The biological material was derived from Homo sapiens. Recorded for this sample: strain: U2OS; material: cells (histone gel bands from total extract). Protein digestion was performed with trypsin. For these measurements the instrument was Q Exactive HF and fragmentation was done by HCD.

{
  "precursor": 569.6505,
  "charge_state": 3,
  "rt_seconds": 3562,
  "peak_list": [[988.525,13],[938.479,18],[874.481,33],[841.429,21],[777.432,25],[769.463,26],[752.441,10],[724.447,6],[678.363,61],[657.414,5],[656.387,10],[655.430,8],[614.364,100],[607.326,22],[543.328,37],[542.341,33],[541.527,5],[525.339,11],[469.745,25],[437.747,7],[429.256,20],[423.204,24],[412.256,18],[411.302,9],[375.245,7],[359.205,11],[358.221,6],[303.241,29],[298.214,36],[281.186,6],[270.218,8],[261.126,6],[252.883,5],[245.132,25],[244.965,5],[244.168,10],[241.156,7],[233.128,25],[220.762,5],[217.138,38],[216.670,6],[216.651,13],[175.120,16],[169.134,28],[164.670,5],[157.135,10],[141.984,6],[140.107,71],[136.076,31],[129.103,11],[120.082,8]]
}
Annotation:
136.076 imm(Y)
175.120 y1
217.138 a2
245.132 b2
358.221 b3
359.205 y3-CH4SO
411.302 int. LK[Propionyl]L
412.256 int. K[Propionyl]LN
423.204 y3
429.256 int. MLK[Propionyl]
437.747 y7-CH4SO^2
469.745 y7^2
525.339 int. LK[Propionyl]LN
542.341 b4
543.328 y4-CH4SO
607.326 y4
614.364 y5-CH4SO
655.430 b5
678.363 y5
752.441 b6-NH3
769.463 b6
777.432 y6-CH4SO
841.429 y6
874.481 y7-CH4SO
938.479 y7
988.525 y8-CH4SO
Likeliest peptide: IMLK[Propionyl]LNPYAK[Propionyl]TM[Oxidation]R
Assignment confidence: 0.90
Lower-ranked matches: -
PTMs: propionylation on K4, propionylation on K10 and oxidation on M12; Theoretical neutral mass: 1705.9259 Da; Mass error: +2.2 ppm; Explained intensity: 66%; Backbone bonds with an ion: 10 of 12; From protein: Large ribosomal subunit protein uL4 (RPL4, P36578); Position in protein: 324-336; Species: Homo sapiens